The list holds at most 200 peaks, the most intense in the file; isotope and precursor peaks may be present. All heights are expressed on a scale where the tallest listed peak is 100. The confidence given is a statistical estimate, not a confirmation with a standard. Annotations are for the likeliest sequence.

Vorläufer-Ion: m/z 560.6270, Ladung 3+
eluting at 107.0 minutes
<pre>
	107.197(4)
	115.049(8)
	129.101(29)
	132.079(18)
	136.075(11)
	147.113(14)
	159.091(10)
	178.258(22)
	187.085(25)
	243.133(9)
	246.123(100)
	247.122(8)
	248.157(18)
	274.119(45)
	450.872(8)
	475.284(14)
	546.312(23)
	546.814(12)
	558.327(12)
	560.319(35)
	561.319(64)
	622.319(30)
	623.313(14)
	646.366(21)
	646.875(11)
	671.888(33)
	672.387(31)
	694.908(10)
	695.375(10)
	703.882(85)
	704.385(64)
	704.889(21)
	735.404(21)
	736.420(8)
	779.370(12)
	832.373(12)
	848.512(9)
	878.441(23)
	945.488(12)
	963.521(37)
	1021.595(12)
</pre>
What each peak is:
129.101,y1-H2O+
147.113,y1+
159.091,W immonium
246.123,a2+
248.157,y2+
274.119,b2+
475.284,y4+
546.312,y9++
546.814,y9++ 13C
558.327,y5-CH4SO+
622.319,y5+
646.366,y11++
695.375,y12-NH3++
703.882,y12++
704.385,y12++ 13C
704.889,y12++ 13C2
735.404,y6+
832.373,b7+
945.488,y8-H2O+
963.521,y8+
What it could be:
#1 SWDSLKDLIM[Oxidation]QVTK | very high
Modified residues: oxidation on M10 | Formula: C74H122N18O24S | Calculated monoisotopic mass: 1678.8600 Da | Bond coverage: 10 of 13 | Neutral mass: 1678.859 Da | Order not fixed by the main ion series: S1-W2, S4-L5, Q11-V12

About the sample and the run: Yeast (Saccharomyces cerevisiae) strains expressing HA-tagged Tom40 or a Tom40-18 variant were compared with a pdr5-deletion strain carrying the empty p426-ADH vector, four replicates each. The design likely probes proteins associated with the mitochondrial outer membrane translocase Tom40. Sample details: organism: Saccharomyces cerevisiae. Peptides were produced with trypsin as the protease. How were the ions fragmented? By HCD.